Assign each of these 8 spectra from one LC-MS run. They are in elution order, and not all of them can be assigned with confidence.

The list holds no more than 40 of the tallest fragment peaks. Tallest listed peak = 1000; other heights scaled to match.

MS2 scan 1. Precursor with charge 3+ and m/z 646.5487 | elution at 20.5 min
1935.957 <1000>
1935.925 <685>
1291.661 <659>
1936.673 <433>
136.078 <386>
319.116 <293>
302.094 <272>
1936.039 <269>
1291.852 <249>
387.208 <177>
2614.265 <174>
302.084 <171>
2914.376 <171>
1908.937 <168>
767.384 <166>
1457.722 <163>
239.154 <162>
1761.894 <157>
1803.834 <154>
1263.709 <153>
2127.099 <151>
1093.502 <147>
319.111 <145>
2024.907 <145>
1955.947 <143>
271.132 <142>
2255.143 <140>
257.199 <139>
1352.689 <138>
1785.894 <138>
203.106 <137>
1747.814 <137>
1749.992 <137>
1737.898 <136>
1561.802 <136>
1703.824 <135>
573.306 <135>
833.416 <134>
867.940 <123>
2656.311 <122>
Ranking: no reliable match

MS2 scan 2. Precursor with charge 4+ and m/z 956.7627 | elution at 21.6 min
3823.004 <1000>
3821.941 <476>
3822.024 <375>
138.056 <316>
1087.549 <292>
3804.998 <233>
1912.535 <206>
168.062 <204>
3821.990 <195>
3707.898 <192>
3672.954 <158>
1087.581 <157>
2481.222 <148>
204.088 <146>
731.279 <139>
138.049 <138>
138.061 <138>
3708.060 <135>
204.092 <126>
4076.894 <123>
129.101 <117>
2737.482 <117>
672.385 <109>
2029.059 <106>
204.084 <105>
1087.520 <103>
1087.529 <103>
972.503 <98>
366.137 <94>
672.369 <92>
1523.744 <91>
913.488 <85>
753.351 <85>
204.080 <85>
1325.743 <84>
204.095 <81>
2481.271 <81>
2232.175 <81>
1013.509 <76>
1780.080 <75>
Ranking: unassigned

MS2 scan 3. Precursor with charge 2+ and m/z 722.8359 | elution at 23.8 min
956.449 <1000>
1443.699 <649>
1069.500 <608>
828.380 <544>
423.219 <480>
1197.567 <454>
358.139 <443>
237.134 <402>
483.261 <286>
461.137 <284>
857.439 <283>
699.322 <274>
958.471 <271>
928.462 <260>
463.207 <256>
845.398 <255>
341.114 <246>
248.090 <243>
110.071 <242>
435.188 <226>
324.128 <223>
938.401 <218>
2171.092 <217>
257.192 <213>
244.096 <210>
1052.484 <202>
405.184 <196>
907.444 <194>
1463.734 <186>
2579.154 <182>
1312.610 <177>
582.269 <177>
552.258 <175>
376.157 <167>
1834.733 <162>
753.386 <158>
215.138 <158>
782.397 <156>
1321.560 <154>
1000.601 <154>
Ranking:
- VHWEFEQIQDN, 99%
Modifications: none; Calculated mass: 1443.6419 Da; Bond coverage: 9 of 10; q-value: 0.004; Taxon: Homo sapiens; Stretches of unproven order: V1-H2
Identified fragments: 248.090 [y2], 376.157 [y3], 237.134 [b2], 423.219 [b3], 552.258 [b4], 699.322 [b5], 828.380 [b6], 956.449 [b7], 1069.500 [b8], 1197.567 [b9], 1312.610 [b10], 358.139 [y3-H2O], 938.401 [b7-H2O], 1052.484 [b8-NH3], 244.096 [int QD], 405.184 [int FEQ], 463.207 [int WEF], 110.071 [Imm-H]

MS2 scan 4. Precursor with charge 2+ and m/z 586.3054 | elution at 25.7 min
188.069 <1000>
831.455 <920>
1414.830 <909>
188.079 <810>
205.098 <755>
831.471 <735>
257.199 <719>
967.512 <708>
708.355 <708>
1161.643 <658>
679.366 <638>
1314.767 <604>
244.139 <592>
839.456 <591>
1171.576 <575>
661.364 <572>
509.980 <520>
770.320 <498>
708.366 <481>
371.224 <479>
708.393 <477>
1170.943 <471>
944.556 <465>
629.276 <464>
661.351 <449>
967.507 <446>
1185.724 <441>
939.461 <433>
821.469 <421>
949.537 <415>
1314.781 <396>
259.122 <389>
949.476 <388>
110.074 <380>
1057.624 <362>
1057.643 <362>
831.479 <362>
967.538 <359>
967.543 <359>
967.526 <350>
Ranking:
- EEKPIEIQW, 75%
Identified fragments: 205.098 [y1], 839.456 [b7], 967.507 [b8], 708.355 [b6-H2O], 821.469 [b7-H2O], 949.476 [b8-H2O]

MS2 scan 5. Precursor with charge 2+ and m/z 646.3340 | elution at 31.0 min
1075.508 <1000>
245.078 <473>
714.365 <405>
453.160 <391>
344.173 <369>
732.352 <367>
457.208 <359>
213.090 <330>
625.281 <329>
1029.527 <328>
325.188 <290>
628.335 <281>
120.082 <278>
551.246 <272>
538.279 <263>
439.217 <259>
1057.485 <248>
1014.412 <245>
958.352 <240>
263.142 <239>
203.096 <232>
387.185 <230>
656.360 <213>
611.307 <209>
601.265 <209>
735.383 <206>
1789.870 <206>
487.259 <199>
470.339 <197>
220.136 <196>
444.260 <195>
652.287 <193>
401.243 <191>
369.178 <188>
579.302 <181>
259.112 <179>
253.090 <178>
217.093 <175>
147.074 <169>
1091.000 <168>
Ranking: unassigned

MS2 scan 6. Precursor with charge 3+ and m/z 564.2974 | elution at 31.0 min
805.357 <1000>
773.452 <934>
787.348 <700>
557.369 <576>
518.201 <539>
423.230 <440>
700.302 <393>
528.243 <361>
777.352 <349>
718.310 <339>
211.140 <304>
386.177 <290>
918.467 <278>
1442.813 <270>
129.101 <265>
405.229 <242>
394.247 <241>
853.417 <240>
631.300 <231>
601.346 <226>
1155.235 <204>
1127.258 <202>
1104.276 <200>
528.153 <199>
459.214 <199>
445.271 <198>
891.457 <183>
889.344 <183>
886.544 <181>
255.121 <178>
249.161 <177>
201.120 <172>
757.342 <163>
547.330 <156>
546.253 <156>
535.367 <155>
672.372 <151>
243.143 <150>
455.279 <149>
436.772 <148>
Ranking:
- DRMDLSSITDPLIKS, 99%
Modifications: none; Calculated mass: 1689.8607 Da; Bond coverage: 7 of 14; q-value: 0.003; Taxon: Homo sapiens; Stretches of unproven order: D1-D4, P11-S15
Identified fragments: 557.369 [y5], 672.372 [y6], 773.452 [y7], 886.544 [y8], 518.201 [b4], 631.300 [b5], 718.310 [b6], 805.357 [b7], 918.467 [b8], 700.302 [b6-H2O], 787.348 [b7-H2O], 777.352 [a7]

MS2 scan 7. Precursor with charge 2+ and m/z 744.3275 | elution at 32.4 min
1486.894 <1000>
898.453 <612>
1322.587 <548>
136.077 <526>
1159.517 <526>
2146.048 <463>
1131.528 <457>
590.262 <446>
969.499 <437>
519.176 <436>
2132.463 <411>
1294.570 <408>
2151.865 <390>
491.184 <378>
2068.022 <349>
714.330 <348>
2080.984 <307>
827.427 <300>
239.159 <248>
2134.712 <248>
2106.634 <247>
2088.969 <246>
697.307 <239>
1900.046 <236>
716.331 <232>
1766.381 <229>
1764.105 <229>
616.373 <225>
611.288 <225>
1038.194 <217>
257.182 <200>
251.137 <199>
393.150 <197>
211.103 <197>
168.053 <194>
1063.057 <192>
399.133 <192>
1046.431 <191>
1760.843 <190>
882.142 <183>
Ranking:
- (pyro)-QEDYAAIRDNYF, 99%
Modifications: cyclisation to pyroglutamate on the N-terminus; Calculated mass: 1486.6365 Da; Bond coverage: 6 of 11; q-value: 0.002; Stretches of unproven order: Q1-Y4, R8-N10
Identified fragments: 714.330 [y5], 827.427 [y6], 898.453 [y7], 969.499 [y8], 519.176 [b4], 1159.517 [b10], 1322.587 [b11], 697.307 [y5-NH3], 491.184 [a4], 1131.528 [a10], 1294.570 [a11], 393.150 [int DNY], 136.077 [Imm-Y]

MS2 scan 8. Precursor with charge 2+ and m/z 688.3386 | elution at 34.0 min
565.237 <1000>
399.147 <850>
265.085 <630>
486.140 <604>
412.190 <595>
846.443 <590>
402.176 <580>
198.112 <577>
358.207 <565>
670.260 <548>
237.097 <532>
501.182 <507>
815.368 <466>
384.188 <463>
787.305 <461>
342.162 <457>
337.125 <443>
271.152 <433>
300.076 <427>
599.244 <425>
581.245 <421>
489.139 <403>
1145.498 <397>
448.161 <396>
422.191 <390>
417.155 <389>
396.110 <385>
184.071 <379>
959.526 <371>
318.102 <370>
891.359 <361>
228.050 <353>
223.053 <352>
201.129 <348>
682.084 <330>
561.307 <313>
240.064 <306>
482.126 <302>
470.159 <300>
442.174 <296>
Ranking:
- DDSVIEGVSDQVL, 85%
Modifications: none; Calculated mass: 1374.6515 Da; Bond coverage: 5 of 12; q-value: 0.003; Taxon: Homo sapiens; Stretches of unproven order: D1-S3, E6-V8, S9-Q11, V12-L13
Identified fragments: 561.307 [y5], 846.443 [y8], 959.526 [y9], 318.102 [b3], 417.155 [b4], 815.368 [b8], 1145.498 [b11], 300.076 [b3-H2O], 399.147 [b4-H2O]

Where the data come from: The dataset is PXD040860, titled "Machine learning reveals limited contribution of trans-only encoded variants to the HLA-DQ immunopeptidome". Material from Homo sapiens was analysed. Sample conditions: run type: fraction series; strain: IHW09063; material: HLA-homozygous B lymphoblastoid cells; medium: RPMI with 15% fetal bovine serum and sodium pyruvate; extract: HLA-DQ-bound peptides (SPVL3 antibody affinity eluate); fraction: RP-HPLC fraction 22. The spectra come from peptides that were not subjected to protease digestion. Measurements were performed with TripleTOF 5600 as the instrument.